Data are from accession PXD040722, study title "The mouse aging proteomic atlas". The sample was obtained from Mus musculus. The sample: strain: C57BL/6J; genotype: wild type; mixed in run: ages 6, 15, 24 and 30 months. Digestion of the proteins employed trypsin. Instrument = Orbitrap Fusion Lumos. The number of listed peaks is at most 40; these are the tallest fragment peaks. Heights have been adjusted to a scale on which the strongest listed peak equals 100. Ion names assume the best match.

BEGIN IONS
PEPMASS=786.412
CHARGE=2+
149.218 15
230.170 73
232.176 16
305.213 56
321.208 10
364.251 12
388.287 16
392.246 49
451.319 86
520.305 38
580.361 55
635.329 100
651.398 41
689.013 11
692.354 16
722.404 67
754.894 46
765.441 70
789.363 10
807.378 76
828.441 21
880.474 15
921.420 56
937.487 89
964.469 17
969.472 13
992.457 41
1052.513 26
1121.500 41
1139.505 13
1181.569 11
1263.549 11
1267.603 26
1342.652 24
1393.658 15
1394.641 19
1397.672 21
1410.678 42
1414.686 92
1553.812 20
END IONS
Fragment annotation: {"y1 +K[TMTpro]": 451.319, "y2 +E": 580.361, "y3 +A": 651.398, "y4 +N": 765.441, "y5 +N[Deamidated]": 880.474, "y6 +G": 937.487, "y7 +D": 1052.513, "b1 +[TMTpro]-S": 392.246, "b2 +Q": 520.305, "b3 +D": 635.329, "b4 +G": 692.354, "b5 +N[Deamidated]": 807.378, "b6 +N": 921.420, "b7 +A": 992.457, "b8 +E": 1121.500, "b5-H2O": 789.363, "a1": 364.251, "a7": 964.469, "intact tag": 305.213}
Peptide call: [TMTpro]-SQDGN[Deamidated]NAEK[TMTpro], probability 99%
Modified residues: a TMTpro tag on the N-terminus, deamidation on N5 and a TMTpro tag on K9 | Chemical formula: C52[13C]14H108N14[15N]4O25 | Share of listed intensity explained: 61% | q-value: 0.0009 | Protein: SH3 and cysteine-rich domain-containing protein 3 (Stac3, Q8BZ71) | Protein positions: 216-224 | Organism: Mus musculus | Order taken from the database: none